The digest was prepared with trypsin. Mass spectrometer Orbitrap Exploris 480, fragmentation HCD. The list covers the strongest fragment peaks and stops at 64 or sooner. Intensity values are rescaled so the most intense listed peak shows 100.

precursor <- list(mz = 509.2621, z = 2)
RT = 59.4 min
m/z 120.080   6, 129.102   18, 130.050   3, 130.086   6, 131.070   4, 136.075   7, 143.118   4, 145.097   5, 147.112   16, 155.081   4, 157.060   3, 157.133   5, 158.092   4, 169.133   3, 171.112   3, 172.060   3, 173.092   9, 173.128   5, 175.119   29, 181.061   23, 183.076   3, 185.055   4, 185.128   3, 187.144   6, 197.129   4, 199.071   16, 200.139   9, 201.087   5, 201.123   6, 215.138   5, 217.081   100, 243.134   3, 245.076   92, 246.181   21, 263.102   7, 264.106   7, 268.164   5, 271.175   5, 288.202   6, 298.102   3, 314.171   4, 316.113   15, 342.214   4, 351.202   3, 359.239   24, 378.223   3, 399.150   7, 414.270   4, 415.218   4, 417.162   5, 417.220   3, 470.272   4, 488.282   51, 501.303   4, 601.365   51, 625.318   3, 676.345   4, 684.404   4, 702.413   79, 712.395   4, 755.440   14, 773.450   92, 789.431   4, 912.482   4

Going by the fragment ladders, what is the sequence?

The precursor m/z of 509.2621 at charge 2+ translates to a neutral mass of 1016.510 Da.

y fragments, read from the C-terminus, starting with one water and one proton (19.018):
y1 175.119: +156.101 = R
y2 288.202: +113.083 = L/I
y3 359.239: +71.037 = A
y4 488.282: +129.043 = E
y5 601.365: +113.083 = L/I
y6 702.413: +101.048 = T
y7 773.450: +71.037 = A
From the final y ion to the full peptide (MH+): 244.07 = a gap (could be D + E, in either order)

b-ion series, N-terminus onward, starting at 1.007 (a proton):
b2 245.076: +244.069 = a gap (could be D + E, or M(+15.99) + P, in either order)
b3 316.113: +71.037 = A
b4 417.162: +101.049 = T

So far the sequence reads <244.069>ATLEALR, with masses in place of the unread parts. L is written for L/I.

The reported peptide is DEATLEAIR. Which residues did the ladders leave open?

244.069 = DE (calculated 244.070)
The peptide's calculated mass is 1016.514 Da.

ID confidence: 99%
Peak assignments: {"internal-AT-28": 145.097, "internal-AT-18": 155.081, "internal-AI-28": 157.133, "y1-17": 158.092, "internal-AT": 173.092, "y1": 175.119, "internal-EA-18": 183.076, "internal-AI": 185.128, "internal-TL-28": 187.144, "internal-TL-18": 197.129, "internal-EA": 201.087, "internal-TL": 215.138, "a2": 217.081, "internal-LE": 243.134, "b2": 245.076, "y2-17": 271.175, "y2": 288.202, "b3-18": 298.102, "internal-LEA": 314.171, "b3": 316.113, "y3-17": 342.214, "y3": 359.239, "y7-18^2+": 378.223, "b4-18": 399.150, "internal-EATL": 415.218, "b4": 417.162, "y4-18": 470.272, "y4": 488.282, "y5": 601.365, "y6-18": 684.404, "y6": 702.413, "y7-18": 755.440, "y7": 773.450}